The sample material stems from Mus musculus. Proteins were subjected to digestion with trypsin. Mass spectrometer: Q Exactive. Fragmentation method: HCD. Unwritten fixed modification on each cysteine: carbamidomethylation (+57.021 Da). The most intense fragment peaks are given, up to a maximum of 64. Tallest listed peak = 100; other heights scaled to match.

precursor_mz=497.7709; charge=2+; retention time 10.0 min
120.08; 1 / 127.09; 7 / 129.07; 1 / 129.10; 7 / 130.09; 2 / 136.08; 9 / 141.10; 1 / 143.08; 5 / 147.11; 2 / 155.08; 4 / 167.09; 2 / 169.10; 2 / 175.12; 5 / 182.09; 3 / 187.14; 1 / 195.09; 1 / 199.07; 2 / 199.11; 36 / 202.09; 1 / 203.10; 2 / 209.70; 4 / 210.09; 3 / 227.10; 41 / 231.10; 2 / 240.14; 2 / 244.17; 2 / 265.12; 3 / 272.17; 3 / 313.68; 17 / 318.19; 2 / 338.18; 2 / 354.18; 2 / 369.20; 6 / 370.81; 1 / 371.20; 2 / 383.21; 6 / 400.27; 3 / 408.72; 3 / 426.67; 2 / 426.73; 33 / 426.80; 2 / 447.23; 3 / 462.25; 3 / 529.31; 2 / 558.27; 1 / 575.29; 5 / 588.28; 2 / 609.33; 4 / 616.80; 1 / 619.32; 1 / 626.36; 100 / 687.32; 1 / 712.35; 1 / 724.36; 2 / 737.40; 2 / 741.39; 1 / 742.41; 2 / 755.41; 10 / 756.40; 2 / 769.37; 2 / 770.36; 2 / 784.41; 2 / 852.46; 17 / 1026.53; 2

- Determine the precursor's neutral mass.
  The expression (m/z − 1.00728) × 2 evaluates to 993.527 Da.

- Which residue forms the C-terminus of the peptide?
  Residue: lysine (K).

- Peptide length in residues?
  The peptide is 9 residues long.

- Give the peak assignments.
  {"y1-H2O": 129.10, "y1-NH3": 130.09, "int. AP-CO": 141.10, "b2": 143.08, "y1": 147.11, "int. AP": 169.10, "int. PE-CO": 199.11, "int. PE": 227.10, "b3": 240.14, "y2": 244.17, "y5++": 313.68, "y6-H2O++": 369.20, "int. PER": 383.21, "y3": 400.27, "y7++": 426.73, "y8++": 462.25, "y4": 529.31, "y5": 626.36, "y6-H2O": 737.40, "y6": 755.41, "y7": 852.46}

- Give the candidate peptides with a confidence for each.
    AAPEPERPK, confident, 99%

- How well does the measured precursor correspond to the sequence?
  Error +2.9 ppm vs. calculated m/z 497.7694.

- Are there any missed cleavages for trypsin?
  No missed cleavages.